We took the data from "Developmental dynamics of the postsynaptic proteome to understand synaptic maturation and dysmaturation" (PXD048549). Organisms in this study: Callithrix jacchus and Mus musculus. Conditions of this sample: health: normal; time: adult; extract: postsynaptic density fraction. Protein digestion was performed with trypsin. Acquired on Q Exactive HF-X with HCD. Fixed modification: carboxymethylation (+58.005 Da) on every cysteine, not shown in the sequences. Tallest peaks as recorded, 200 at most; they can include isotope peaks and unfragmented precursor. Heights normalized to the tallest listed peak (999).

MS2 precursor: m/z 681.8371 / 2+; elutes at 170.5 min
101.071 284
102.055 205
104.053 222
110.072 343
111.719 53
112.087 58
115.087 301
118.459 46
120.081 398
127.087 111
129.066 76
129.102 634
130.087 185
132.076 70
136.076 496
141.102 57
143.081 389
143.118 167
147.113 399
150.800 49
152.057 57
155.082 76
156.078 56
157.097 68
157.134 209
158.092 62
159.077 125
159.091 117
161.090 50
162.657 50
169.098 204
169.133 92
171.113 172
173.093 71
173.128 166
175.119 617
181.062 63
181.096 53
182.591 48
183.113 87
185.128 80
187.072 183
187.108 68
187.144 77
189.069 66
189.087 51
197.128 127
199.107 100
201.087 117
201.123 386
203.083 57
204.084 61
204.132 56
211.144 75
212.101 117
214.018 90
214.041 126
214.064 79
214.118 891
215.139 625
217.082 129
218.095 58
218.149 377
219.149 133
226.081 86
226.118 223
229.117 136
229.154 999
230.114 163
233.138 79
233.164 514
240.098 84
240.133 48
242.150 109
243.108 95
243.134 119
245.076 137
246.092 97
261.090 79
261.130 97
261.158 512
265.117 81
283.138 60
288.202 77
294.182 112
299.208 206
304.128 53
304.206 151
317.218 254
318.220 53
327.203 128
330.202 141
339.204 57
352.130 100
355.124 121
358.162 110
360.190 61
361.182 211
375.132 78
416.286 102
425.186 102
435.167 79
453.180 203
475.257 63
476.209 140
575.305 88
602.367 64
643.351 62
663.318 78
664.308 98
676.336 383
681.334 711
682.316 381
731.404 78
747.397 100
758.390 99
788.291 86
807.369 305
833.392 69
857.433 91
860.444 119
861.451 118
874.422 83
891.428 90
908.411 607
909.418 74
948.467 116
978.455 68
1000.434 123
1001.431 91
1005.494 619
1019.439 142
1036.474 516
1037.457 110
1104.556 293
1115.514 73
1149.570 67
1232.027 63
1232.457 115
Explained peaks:
mz,ion
101.071,immonium Q
104.053,immonium M
112.087,immonium R-NH3
115.087,a_2+
143.081,b_2+
158.092,y_1-NH3+
175.119,y_1+
214.118,b_3+
299.208,a_4+
327.203,b_4+
361.182,y_3+
476.209,y_4+
807.369,y_7+
908.411,y_8+
909.418,y_8+ 13C
1019.439,y_9-NH3+
1036.474,y_9+
Putative IDs: {"AAAIQTMSLDADR": "99%"}
Molecular formula: C55H95N17O21S
Error: -0.9 ppm
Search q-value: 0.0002
Protein match: Semaphorin-7A (SEMA7A, U3NLN1)
Position in protein: 458-470
Residues the ladder does not order: M7-L9, A11-D12